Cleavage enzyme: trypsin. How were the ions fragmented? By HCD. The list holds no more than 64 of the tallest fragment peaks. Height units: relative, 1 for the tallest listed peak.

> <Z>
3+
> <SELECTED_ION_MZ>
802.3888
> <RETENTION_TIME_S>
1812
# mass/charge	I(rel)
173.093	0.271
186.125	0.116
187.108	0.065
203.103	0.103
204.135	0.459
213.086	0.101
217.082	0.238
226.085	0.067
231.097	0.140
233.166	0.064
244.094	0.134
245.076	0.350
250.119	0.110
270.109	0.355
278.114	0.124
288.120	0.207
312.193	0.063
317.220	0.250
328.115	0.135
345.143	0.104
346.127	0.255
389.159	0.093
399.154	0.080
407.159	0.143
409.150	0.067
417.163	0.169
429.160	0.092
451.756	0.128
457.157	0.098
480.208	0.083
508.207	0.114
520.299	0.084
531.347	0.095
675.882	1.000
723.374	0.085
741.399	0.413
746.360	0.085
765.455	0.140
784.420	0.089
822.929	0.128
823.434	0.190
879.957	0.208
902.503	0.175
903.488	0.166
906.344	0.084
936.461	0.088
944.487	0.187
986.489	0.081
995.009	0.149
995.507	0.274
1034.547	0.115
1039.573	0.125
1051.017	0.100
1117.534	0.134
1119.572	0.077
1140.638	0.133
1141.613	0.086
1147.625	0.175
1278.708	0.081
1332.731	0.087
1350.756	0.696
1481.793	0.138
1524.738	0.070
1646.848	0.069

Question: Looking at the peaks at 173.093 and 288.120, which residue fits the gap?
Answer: For a gap of 115.027, the match is aspartate (D), with residue mass 115.027.

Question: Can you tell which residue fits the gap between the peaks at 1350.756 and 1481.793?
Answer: The observed gap, 131.037, agrees with the residue mass of methionine (M), 131.040.

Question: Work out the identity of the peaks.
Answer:
173.093  b2
186.125  y2-H2O
187.108  y2-NH3
203.103  internal ET-CO
204.135  y2
213.086  internal ET-H2O
217.082  internal TD
226.085  internal EN-H2O
231.097  internal ET
244.094  internal EN
245.076  internal DE
250.119  internal NY-CO
270.109  b3-H2O
278.114  internal NY
288.120  b3
312.193  internal PLT
317.220  y3
328.115  internal TDE-H2O
345.143  internal TEN
346.127  internal TDE
399.154  b4-H2O
407.159  internal ENY
417.163  b4
451.756  y8²⁺
508.207  internal TENY
531.347  y5
675.882  y12²⁺
741.399  y13²⁺
765.455  y7
822.929  y14²⁺
823.434  y14²⁺ 13C
879.957  y15²⁺
902.503  y8
906.344  b8-H2O
944.487  y16²⁺
986.489  y17-NH3²⁺
995.009  y17²⁺
995.507  y17²⁺ 13C
1039.573  y9
1051.017  y18-NH3²⁺
1332.731  y12-H2O
1350.756  y12
1481.793  y13

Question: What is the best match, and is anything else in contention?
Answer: ATDETENYMPLTHHYATLLGK - high

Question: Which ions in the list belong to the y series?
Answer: y2, y3, y5, y7, y8, y9, y12, y13, y14, y15, y16 and y17.

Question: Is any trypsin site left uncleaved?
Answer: None were missed.